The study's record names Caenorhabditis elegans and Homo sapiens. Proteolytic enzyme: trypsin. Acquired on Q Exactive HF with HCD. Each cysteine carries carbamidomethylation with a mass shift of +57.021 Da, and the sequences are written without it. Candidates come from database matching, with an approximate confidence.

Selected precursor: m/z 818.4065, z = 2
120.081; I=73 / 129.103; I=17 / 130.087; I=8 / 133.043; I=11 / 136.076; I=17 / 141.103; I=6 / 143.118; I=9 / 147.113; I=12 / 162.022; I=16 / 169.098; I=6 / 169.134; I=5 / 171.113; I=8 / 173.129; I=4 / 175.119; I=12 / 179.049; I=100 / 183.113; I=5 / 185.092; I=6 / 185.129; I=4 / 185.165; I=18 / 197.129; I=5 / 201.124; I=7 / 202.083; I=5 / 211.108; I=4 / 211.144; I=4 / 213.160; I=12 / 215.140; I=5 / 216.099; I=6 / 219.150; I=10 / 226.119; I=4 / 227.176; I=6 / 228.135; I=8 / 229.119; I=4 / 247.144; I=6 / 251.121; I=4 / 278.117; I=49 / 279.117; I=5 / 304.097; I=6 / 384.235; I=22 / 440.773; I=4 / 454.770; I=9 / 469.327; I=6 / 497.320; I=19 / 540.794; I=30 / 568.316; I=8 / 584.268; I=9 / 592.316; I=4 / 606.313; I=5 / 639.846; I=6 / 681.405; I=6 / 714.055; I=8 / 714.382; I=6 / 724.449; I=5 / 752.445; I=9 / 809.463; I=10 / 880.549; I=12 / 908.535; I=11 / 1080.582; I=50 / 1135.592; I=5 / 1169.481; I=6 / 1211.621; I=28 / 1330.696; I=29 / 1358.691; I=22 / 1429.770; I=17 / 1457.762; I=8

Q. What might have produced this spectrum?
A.
* LNRLPSAGVGDMFVC - secure, 99%

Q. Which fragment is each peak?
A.
immonium F 120.081
immonium C(cam) 133.043
y1 179.049
int PS 185.092
b2-NH3 211.108
int LP 211.144
int SAG 216.099
int FV-CO 219.150
b2 228.135
int FV 247.144
int MF-CO 251.121
y2 278.117
int MF 279.117
int GDM 304.097
b3 384.235
b9 2+ 454.770
a4 469.327
b4 497.320
b11 2+ 540.794
b12 2+ 606.313
b6 681.405
a7 724.449
b7 752.445
b8 809.463
b9 908.535
b11 1080.582
b12 1211.621
a13 1330.696
b13 1358.691
a14 1429.770
b14 1457.762

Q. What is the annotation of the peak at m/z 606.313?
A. Peak at m/z 606.313, assigned b12 2+: the first 12 residues (LNRLPSAGVGDM), charge 2+.

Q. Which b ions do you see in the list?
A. b2, b3, b4, b6, b7, b8, b9, b11, b12, b13 and b14.